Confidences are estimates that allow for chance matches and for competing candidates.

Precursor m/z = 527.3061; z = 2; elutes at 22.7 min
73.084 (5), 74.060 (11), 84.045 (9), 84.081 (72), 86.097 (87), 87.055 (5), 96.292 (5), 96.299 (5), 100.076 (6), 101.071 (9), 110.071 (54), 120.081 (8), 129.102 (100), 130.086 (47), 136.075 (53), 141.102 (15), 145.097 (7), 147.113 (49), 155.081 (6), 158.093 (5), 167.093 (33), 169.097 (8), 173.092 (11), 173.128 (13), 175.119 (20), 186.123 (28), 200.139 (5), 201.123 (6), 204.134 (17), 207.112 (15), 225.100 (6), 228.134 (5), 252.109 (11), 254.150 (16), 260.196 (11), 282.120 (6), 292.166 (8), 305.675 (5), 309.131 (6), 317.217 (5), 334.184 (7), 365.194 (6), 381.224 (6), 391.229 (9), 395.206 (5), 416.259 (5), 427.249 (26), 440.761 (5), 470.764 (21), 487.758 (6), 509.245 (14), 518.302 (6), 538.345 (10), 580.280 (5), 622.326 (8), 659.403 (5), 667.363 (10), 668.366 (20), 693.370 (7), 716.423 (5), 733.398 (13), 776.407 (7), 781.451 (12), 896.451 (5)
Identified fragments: 74.060 = imm(T), 84.081 = imm(K-NH3), 86.097 = imm(L/I), 87.055 = imm(N), 110.071 = imm(H), 129.102 = y1-H2O, 130.086 = y1-NH3, 147.113 = y1, 173.128 = a2, 201.123 = b2, 260.196 = y2, 395.206 = b3, 427.249 = y7^2+, 470.764 = y8^2+, 509.245 = b4, 518.302 = prec-H2O^2+, 622.326 = b5, 659.403 = y6, 693.370 = b6, 776.407 = b7-H2O
Rank 1: LSH[Carbamidomethyl]NIATLK [0.90]
PTMs: carbamidomethylation on H3 | Formula: C46H80N14O14 | Matched intensity: 54% | Bond coverage: 8 of 8 | Protein's organism: Escherichia coli | Stretches of unproven order: none

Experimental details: Material from Escherichia coli was analysed. The digestion used trypsin. Spectra were acquired by HCD fragmentation; the instrument was Q Exactive.